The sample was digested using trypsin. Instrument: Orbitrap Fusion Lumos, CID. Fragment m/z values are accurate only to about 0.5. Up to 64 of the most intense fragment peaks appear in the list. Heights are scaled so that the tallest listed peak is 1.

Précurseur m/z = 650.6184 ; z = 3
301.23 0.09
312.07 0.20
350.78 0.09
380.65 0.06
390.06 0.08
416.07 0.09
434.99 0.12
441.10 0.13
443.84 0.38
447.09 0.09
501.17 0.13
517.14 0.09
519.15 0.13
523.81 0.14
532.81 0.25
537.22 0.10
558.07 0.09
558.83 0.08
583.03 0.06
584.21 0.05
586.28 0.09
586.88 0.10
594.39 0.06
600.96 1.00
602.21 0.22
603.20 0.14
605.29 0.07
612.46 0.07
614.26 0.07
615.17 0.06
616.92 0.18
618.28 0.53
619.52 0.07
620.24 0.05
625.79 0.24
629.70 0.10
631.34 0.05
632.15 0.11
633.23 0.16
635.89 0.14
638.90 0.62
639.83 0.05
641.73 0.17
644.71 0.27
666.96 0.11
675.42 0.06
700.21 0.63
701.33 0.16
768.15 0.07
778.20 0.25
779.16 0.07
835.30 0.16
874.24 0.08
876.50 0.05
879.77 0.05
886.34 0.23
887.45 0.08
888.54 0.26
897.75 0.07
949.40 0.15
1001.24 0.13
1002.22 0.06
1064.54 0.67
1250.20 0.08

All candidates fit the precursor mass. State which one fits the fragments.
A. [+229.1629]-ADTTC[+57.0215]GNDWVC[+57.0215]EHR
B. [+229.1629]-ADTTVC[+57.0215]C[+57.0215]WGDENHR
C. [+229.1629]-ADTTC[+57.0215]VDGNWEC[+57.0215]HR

It's A: [+229.1629]-ADTTC[+57.0215]GNDWVC[+57.0215]EHR.

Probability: 99%
Explained peaks:
* 1064.54 = b8
* 700.21 = y5
* 618.28 = b4
* 443.84 = y6^2
* 644.71 = parent-H2O^3
* 888.54 = b13^2
* 532.81 = b8^2
* 778.20 = b5
* 625.79 = b9^2
* 886.34 = y6
* 312.07 = y2
* 616.92 = b9-H2O^2
* 835.30 = b6
* 701.33 = y5 isotope
* 949.40 = b7
* 523.81 = b8-H2O^2
* 441.10 = y3
* 501.17 = y7^2
* 1001.24 = y7
* 666.96 = y10^2
* 586.88 = y9^2
* 517.14 = b3
* 301.23 = y4^2 or b1
* 558.07 = y8^2
* 416.07 = b2
* 350.78 = y5^2
* 887.45 = y6 isotope
* 779.16 = b5 isotope
* 1002.22 = y7 isotope
* 675.42 = b10^2